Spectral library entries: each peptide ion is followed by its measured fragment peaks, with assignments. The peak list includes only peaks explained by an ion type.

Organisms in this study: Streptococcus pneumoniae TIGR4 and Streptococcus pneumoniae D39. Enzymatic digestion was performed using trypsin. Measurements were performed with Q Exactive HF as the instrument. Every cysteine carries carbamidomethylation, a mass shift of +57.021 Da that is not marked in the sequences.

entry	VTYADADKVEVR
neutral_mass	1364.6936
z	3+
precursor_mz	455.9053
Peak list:
136.076: 100 [Imm-Y]
502.289: 53 [y4]
274.187: 50 [y2]
175.117: 50 [y1]
630.392: 48 [y5]
1002.515: 46 [y9]
931.487: 41 [y8]
173.128: 39 [a2]
816.449: 33 [y7]
501.763: 32 [y9++]
END
Confidence: 0.99